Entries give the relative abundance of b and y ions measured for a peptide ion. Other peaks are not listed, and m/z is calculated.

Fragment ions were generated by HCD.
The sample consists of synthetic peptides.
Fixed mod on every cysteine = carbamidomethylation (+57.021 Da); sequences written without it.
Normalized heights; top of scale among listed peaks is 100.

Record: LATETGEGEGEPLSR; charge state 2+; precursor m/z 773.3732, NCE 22
175.119 9 <y1>
185.128 9 <b2>
262.151 13 <y2>
286.176 11 <b3>
375.235 2 <y3>
415.219 16 <b4>
472.288 100 <y4>
516.266 18 <b5>
566.267 9 <y11^2>
573.288 7 <b6>
601.330 7 <y5>
630.789 7 <y12^2>
658.352 48 <y6>
681.313 77 <y13^2>
702.330 24 <b7>
716.831 13 <y14^2>
759.352 7 <b8>
787.394 16 <y7>
844.416 63 <y8>
888.395 23 <b9>
945.416 6 <b10>
973.458 17 <y9>
1030.480 68 <y10>
1074.459 54 <b11>
1131.528 42 <y11>
1260.570 10 <y12>
1284.595 3 <b13>
1361.618 8 <y13>
1371.627 4 <b14>

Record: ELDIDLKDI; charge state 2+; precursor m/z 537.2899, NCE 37
132.102 19 <y1>
243.134 13 <b2>
247.129 11 <y2>
358.161 9 <b3>
375.224 100 <y3>
488.308 29 <y4>
603.335 40 <y5>
716.419 11 <y6>
831.446 14 <y7>

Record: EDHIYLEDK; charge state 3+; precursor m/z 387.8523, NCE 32
147.113 87 <y1>
245.077 5 <b2>
262.140 100 <y2>
382.136 46 <b3>
391.182 41 <y3>
495.220 15 <b4>
504.266 38 <y4>
658.283 5 <b5>
667.330 8 <y5>
780.414 5 <y6>

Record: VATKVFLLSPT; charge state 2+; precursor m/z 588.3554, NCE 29
171.113 4 <b2>
217.118 100 <y2>
304.150 22 <y3>
400.255 2 <b4>
499.324 4 <b5>
646.392 4 <b6>
759.476 7 <b7>
872.560 11 <b8>
959.592 17 <b9>
1005.598 2 <y9>

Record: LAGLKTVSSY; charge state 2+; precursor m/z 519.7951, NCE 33
182.081 100 <y1>
185.128 40 <b2>
242.150 22 <b3>
269.113 40 <y2>
355.234 6 <b4>
356.145 5 <y3>
483.329 5 <b5>
556.261 2 <y5>
584.377 6 <b6>
683.445 12 <b7>
684.356 17 <y6>
770.477 12 <b8>
797.440 2 <y7>
854.462 44 <y8>
857.509 10 <b9>
925.499 29 <y9>

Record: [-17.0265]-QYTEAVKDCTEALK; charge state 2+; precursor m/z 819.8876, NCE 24
147.113 50 <y1>
260.197 32 <y2>
275.103 2 <b2>
331.234 36 <y3>
376.150 24 <b3>
460.277 7 <y4>
482.742 8 <y8^2>
505.193 45 <b4>
532.276 9 <y9^2>
561.324 4 <y5>
567.795 42 <y10^2>
576.230 100 <b5>
590.253 2 <b10^2>
632.316 15 <y11^2>
654.774 7 <b11^2>
675.298 35 <b6>
682.840 25 <y12^2>
690.293 9 <b12^2>
721.355 28 <y6>
764.372 2 <y13^2>
836.382 67 <y7>
918.420 20 <b8>
964.477 89 <y8>
1063.545 35 <y9>
1078.451 4 <b9>
1134.582 19 <y10>
1179.499 3 <b10>
1263.625 4 <y11>
1308.541 9 <b11>
1379.578 16 <b12>
1492.662 13 <b13>

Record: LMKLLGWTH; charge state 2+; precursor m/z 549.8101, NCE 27
156.077 100 <y1>
245.132 5 <b2>
257.124 9 <y2>
427.748 23 <y7^2>
486.311 11 <b4>
493.268 9 <y8^2>
500.225 17 <y4>
599.395 5 <b5>
613.309 16 <y5>
726.393 19 <y6>
854.488 14 <y7>
943.543 13 <b8>

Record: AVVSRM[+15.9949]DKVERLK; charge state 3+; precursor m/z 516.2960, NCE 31
147.113 3 <y1>
171.113 27 <b2>
270.181 2 <b3>
322.708 3 <y5^2>
386.756 8 <y6^2>
416.298 2 <y3>
501.774 4 <b9^2>
545.341 10 <y4>
595.837 2 <y9^2>
639.353 29 <y10^2>
644.409 14 <y5>
688.888 100 <y11^2>
700.888 1 <b12^2>
738.422 6 <y12^2>
772.504 3 <y6>
775.377 3 <b7>

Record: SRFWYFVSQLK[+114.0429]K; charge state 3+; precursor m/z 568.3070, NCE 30
147.113 7 <y1>
244.140 2 <b2>
315.700 2 <y4^2>
359.216 9 <y5^2>
370.679 5 <b5^2>
389.251 22 <y2>
391.209 2 <b3>
408.751 4 <y6^2>
444.214 8 <b6^2>
493.748 5 <b7^2>
502.335 28 <y3>
537.264 3 <b8^2>
577.288 17 <b4>
601.293 2 <b9^2>
630.393 14 <y4>
717.425 100 <y5>
740.352 75 <b5>
816.494 29 <y6>
887.420 80 <b6>
963.562 7 <y7>
986.488 17 <b7>
1073.520 2 <b8>
1201.579 3 <b9>

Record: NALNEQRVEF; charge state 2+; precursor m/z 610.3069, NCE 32
166.086 13 <y1>
186.087 46 <b2>
295.129 2 <y2>
299.171 32 <b3>
413.214 2 <b4>
413.712 2 <b7^2>
542.257 2 <b5>
550.298 12 <y4>
678.357 26 <y5>
807.400 27 <y6>
826.417 8 <b7>
921.442 100 <y7>
925.485 5 <b8>
1034.526 51 <y8>
1054.528 3 <b9>
1105.564 3 <y9>

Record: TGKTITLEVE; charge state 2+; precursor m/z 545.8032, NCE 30
148.060 100 <y1>
159.076 4 <b2>
247.129 100 <y2>
287.171 8 <b3>
301.679 1 <b6^2>
358.221 7 <b7^2>
376.171 6 <y3>
388.219 8 <b4>
422.742 31 <b8^2>
466.769 2 <y8^2>
472.277 2 <b9^2>
489.255 5 <y4>
501.303 21 <b5>
590.303 3 <y5>
602.351 23 <b6>
703.387 3 <y6>
715.435 33 <b7>
844.477 96 <b8>
943.546 14 <b9>
989.551 2 <y9>

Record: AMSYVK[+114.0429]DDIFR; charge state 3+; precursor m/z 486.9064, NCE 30
175.119 20 <y1>
203.085 34 <b2>
290.117 9 <b3>
322.187 37 <y2>
435.271 35 <y3>
453.180 1 <b4>
454.235 36 <y6^2>
503.769 78 <y7^2>
550.298 38 <y4>
552.249 1 <b5>
585.301 22 <y8^2>
628.817 26 <y9^2>
665.325 100 <y5>
694.337 4 <y10^2>
907.463 82 <y6>
1006.532 45 <y7>
1169.595 2 <y8>
1256.627 1 <y9>